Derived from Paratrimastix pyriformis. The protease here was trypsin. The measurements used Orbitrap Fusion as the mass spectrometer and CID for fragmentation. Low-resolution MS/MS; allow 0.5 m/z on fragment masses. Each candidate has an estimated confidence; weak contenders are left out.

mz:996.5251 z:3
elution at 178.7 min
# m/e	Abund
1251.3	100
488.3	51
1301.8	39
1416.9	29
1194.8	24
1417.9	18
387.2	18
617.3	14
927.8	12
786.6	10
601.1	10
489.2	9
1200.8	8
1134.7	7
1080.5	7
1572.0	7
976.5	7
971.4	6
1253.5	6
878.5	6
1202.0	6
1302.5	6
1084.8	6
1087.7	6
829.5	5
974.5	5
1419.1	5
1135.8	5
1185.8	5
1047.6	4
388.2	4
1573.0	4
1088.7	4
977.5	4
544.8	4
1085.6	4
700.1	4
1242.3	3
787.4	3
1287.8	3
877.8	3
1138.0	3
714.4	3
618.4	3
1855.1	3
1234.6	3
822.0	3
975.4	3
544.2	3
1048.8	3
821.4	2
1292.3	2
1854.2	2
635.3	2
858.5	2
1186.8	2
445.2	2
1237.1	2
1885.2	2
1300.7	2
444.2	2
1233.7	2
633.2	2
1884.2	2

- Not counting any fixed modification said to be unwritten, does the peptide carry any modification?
  Yes, record a TMT 6/10/11-plex tag on the N-terminus.

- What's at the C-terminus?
  Residue: arginine (R).

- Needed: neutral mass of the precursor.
  Taking the proton mass 1.00728 off the m/z and then multiplying by 3 gives 2986.553 Da.

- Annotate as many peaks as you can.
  {"387.2": "y3", "388.2": "y3 isotope", "445.2": "b2", "488.3": "y4", "489.2": "y4 isotope", "601.1": "b9^2+ or y5", "617.3": "b4", "618.4": "b4 isotope", "786.6": "y15^2+", "829.5": "y7", "927.8": "b16^2+", "974.5": "b7", "975.4": "b7 isotope", "976.5": "y8", "977.5": "y8 isotope", "1047.6": "y9", "1048.8": "y9 isotope", "1087.7": "b8", "1088.7": "b8 isotope", "1134.7": "y10", "1135.8": "y10 isotope", "1200.8": "b9", "1202.0": "b9 isotope", "1233.7": "y11", "1287.8": "b10", "1292.3": "b23-H2O^2+", "1416.9": "b11", "1572.0": "y15", "1573.0": "y15 isotope", "1854.2": "b16", "1855.1": "b16 isotope"}

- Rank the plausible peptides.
  (+229.16)-SQGDPPYLLSEPGALVSAFDLITPDR
How sure: 0.99

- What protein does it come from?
  Phospholipase D (PAPYR_1545, A0ABQ8URV9), residues 1501 to 1526.

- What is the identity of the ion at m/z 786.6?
  The peak at m/z 786.6 is assigned to y15^2+, which represents the last 15 residues (PGALVSAFDLITPDR), charge 2+.

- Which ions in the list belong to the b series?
  b2, b4, b7, b8, b9, b10, b11 and b16.